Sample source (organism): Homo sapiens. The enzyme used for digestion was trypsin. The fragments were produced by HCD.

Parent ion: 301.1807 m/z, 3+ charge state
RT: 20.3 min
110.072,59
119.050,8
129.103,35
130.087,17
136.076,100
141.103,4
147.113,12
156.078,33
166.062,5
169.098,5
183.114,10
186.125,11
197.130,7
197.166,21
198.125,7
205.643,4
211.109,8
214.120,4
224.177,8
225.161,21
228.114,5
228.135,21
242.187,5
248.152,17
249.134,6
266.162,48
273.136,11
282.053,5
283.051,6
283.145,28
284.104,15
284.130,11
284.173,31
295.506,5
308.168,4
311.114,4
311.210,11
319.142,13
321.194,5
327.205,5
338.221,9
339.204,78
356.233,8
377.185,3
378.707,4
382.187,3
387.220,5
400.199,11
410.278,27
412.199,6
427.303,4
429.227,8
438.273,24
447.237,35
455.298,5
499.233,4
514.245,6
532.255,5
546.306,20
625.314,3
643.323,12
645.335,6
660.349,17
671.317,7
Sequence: KLNVYHK
Assignment confidence: 99%
Mods: none; Taxon: Homo sapiens; Stretches of unproven order: none
Annotation:
147.113,y1
284.173,y2
447.237,y3
546.306,y4
660.349,y5
387.220,y6^2
242.187,b2
356.233,b3
455.298,b4
129.103,y1-18
130.087,y1-17
266.162,y2-18
429.227,y3-18
643.323,y5-17
378.707,y6-17^2
224.177,b2-18
225.161,b2-17
338.221,b3-18
339.204,b3-17
438.273,b4-17
427.303,a4
295.506,prec-17^3
186.125,internal-NV-28
214.120,internal-NV
228.135,internal-LN
327.205,internal-LNV
377.185,internal-NVY
400.199,internal-VYH
514.245,internal-NVYH
110.072,Imm-H
136.076,Imm-Y